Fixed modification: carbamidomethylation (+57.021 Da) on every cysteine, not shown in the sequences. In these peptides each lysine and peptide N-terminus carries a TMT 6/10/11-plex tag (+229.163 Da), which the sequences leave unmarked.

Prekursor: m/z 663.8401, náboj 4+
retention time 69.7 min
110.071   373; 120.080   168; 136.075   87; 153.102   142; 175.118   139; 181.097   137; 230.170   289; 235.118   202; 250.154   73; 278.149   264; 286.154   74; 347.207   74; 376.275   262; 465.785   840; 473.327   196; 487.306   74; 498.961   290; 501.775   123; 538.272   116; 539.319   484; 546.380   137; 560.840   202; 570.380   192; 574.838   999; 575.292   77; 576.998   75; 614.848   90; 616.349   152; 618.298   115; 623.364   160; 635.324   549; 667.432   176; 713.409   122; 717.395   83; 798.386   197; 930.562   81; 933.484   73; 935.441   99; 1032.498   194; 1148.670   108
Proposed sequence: DKLDFAPPT(ph)PPHYPPHER, 99%
Chemical formula: C114[13C]8H181N28[15N]2O34P; Error: +0.4 ppm; Share of listed intensity explained: 65%; Bonds covered: 10 of 17; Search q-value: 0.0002; Organism: Homo sapiens; Precursor neutral mass: 2651.331 Da
Ions assigned: 110.071 [imm H]; 120.080 [imm F]; 136.075 [imm Y]; 175.118 [y1]; 230.170 [whole tag]; 235.118 [internal-PH]; 465.785 [b4++]; 538.272 [y4]; 539.319 [b5++]; 574.838 [b6++]; 614.848 [b7-NH3++]; 618.298 [y5-NH3]; 623.364 [b7++]; 635.324 [y5]; 713.409 [b9-H3PO4++]; 798.386 [y6]; 930.562 [b4]; 935.441 [y7]; 1032.498 [y8]; 1148.670 [b6]

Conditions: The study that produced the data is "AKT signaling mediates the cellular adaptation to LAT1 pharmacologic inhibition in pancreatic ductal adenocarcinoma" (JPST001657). Sample source (organism): Homo sapiens. Protein digestion was performed with trypsin. Data acquired on Q Exactive.